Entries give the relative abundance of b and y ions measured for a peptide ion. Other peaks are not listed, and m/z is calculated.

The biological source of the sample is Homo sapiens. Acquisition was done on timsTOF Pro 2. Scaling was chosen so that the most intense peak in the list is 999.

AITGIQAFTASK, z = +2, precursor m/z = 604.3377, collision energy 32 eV
305.182	485	y3
343.198	573	b4
406.230	397	y4
553.298	353	y5
624.335	999	y6
752.394	309	y7
865.478	911	y8
922.499	147	y9
1023.547	705	y10
1136.631	147	y11

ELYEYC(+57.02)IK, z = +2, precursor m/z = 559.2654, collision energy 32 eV
406.197	612	b3
420.228	107	y3
583.291	999	y4
698.303	483	b5
712.333	935	y5
875.397	494	y6

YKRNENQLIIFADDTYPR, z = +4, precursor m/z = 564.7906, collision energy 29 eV
272.172	229	y2
403.201	220	b6++
435.235	364	y3
467.230	250	b7++
523.773	999	b8++
536.283	555	y4
562.310	131	b4
580.315	504	b9++
636.857	207	b10++
651.310	182	y5
691.352	140	b5
766.337	520	y6
805.395	85	b6
837.374	178	y7
933.454	148	b7
984.442	313	y8
1046.538	127	b8
1097.526	233	y9
1159.622	114	b9
1272.706	42	b10

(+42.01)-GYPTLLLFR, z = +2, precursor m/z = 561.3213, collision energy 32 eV
322.187	220	y2
435.271	240	y3
548.355	999	y4
661.440	460	y5
762.487	240	y6
859.540	939	y7

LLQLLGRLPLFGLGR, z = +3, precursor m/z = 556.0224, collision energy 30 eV
402.246	528	y4
543.333	310	y10++
549.314	562	y5
599.875	689	y11++
656.417	999	y12++
720.446	574	y13++
746.474	562	b14++
759.451	276	y7
776.988	126	y14++
794.525	126	b7

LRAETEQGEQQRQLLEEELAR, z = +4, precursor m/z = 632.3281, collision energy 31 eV
359.240	536	y3
373.688	215	y6++
414.714	418	b7++
443.225	91	b8++
470.272	307	b4
488.283	999	y4
571.320	78	b5
571.775	196	b10++
617.325	849	y5
628.852	633	y10++
692.881	183	y11++
700.362	477	b6
713.855	176	b12++
746.368	490	y6
756.910	65	y12++
777.885	431	b13++
821.431	72	y13++
828.421	163	b7
834.427	424	b14++
849.942	392	y14++
859.452	137	y7
885.442	78	b8
890.969	144	b15++
955.490	78	b16++
972.536	72	y8
1014.485	366	b9
1020.011	78	b17++